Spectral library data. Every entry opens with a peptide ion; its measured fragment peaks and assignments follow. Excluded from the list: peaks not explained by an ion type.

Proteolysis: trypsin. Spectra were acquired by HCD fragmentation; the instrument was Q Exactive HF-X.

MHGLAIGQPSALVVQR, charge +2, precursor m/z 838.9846
  104.055[6%] = M immonium
  110.073[10%] = H immonium
  175.122[14%] = y1+
  226.122[19%] = internal QP
  241.115[12%] = a2+
  242.153[7%] = internal GLA
  269.111[92%] = b2+
  303.181[7%] = y2+
  326.133[48%] = b3+
  379.214[7%] = internal HGLA
  402.252[11%] = y3+
  411.224[18%] = a4+
  439.219[29%] = b4+
  482.261[11%] = a5+
  501.322[7%] = y4+
  510.257[62%] = b5+
  595.350[11%] = a6+
  623.342[53%] = b6+
  680.361[10%] = b7+
  773.462[22%] = y15++
  808.425[35%] = b8+
  829.967[8%] = precursor-H2O++
  830.467[12%] = precursor-NH3++
  869.537[84%] = y8+
  997.592[17%] = y9+
  1054.615[100%] = y10+
  1167.701[42%] = y11+
  1238.738[41%] = y12+
  1351.828[11%] = y13+
  1408.846[54%] = y14+
Probability correct: 90%

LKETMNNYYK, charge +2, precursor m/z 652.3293
  101.109[3%] = K immonium
  129.104[100%] = y1-H2O+
  130.088[7%] = y1-NH3+
  136.078[11%] = Y immonium
  147.115[15%] = y1+
  242.190[13%] = b2+
  310.182[5%] = y2+
  371.234[7%] = b3+
  473.246[3%] = y3+
  595.788[17%] = y9++
  643.322[21%] = precursor-H2O++
  701.335[4%] = y5+
  832.370[5%] = y6+
  933.427[15%] = y7+
  1044.452[5%] = y8-H2O+
  1062.472[36%] = y8+
Probability correct: 99%

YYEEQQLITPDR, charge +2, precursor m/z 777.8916
  101.073[16%] = Q immonium
  136.078[61%] = Y immonium
  175.122[59%] = y1+
  299.143[97%] = a2+
  327.138[40%] = b2+
  387.205[65%] = y3+
  456.183[15%] = b3+
  488.253[100%] = y4+
  601.340[42%] = y5+
  714.425[38%] = y6+
  842.488[29%] = y7+
  970.546[25%] = y8+
  1099.590[27%] = y9+
  1228.637[42%] = y10+
Probability correct: 90%

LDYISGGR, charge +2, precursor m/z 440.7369
  112.089[4%] = R-NH3 immonium
  136.078[100%] = Y immonium
  158.095[6%] = y1-NH3+
  175.122[22%] = y1+
  201.126[35%] = a2+
  229.121[36%] = b2+
  289.165[8%] = y3+
  359.172[7%] = y4-NH3+
  376.199[80%] = y4+
  392.188[12%] = b3+
  489.285[40%] = y5+
  652.348[59%] = y6+
  767.374[42%] = y7+
Probability correct: 99%